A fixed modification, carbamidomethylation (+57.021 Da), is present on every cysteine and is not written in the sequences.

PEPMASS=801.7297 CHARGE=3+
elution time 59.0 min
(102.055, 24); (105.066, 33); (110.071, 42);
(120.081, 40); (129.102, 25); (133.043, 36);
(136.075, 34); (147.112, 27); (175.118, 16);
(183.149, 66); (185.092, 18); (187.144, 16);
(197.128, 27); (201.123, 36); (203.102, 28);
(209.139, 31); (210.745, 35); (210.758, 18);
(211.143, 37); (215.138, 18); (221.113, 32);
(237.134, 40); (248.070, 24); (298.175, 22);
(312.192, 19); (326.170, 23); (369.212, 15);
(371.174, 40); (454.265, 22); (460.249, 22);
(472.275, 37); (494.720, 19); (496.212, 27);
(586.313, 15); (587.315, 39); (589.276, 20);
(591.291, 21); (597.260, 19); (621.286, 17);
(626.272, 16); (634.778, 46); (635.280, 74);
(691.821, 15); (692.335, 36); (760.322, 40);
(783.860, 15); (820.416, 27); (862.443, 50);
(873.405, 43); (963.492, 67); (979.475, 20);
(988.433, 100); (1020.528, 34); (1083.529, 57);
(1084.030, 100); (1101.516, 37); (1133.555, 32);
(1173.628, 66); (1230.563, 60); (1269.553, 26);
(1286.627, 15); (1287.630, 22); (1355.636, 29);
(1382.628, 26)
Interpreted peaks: 988.43 [b9], 963.49 [y9], 1173.63 [y11], 1230.56 [b11], 862.44 [y8], 873.41 [b8], 110.07 [immonium H], 760.32 [b7], 587.32 [y11++], 1101.52 [b10], 692.34 [y6], 136.08 [immonium Y], 496.21 [b5], 147.11 [y1], 129.10 [y1-H2O], 102.06 [immonium E], 460.25 [y4], 591.29 [y5], 312.19 [int(PIT)], 597.26 [b6], 494.72 [b9++], 369.21 [int(PITG)]
Peptide: ASEHATYIDIEPITGITMQANK [0.99]
Chemical formula: C104H167N27O36S
Precursor mass error: -4.8 ppm
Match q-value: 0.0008
Protein match: Lysosome membrane protein 2-like (LOC116293645, A0A6P8HPG7)
Neutral mass: 2402.167 Da

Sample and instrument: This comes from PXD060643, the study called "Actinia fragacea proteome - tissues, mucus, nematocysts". The sample material stems from Actinia fragacea. Sample conditions: extract: SDT buffer protein extract, trypsin digest. Digested with trypsin. Source instrument: Q Exactive HF.